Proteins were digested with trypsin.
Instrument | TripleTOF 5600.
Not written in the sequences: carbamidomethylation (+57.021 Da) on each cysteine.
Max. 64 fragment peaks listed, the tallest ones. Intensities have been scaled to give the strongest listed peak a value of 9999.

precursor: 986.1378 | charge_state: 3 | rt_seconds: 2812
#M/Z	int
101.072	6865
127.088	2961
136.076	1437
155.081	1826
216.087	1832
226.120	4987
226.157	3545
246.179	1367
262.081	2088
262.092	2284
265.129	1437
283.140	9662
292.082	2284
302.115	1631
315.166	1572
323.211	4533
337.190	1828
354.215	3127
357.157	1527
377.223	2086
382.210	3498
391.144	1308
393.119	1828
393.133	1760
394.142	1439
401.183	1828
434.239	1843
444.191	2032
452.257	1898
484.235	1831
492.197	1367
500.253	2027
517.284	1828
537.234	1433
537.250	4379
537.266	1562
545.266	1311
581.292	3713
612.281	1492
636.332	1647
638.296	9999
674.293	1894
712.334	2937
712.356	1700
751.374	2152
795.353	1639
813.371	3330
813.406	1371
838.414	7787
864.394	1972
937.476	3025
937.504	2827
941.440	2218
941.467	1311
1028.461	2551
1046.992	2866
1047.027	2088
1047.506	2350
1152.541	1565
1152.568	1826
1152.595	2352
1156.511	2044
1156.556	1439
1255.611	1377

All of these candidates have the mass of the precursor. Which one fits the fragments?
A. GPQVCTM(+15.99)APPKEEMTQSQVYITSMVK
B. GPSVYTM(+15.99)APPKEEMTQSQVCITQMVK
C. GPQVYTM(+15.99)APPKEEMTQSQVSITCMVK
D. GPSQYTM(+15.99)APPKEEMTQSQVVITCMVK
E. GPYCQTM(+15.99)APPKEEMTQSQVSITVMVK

C
Matching b and y ions: 5 for A, 3 for B, 14 for C, 6 for D and 3 for E.

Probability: 95%
Assignments: 127.088 = a2+, 136.076 = Imm-Y, 155.081 = b2+, 246.179 = y2+, 265.129 = b3-H2O+, 283.140 = b3+, 315.166 = int SQV, 377.223 = y3+, 382.210 = b4+, 391.144 = int CMV, 484.235 = int PKEE, 537.250 = y4+, 545.266 = b5+, 581.292 = int PPKEE, 638.296 = y5+, 712.334 = int PPKEEM, 751.374 = y6+, 838.414 = y7+, 864.394 = b8+, 937.476 = y8+, 941.440 = y16-NH3++, 1046.992 = y18++, 1152.568 = y10+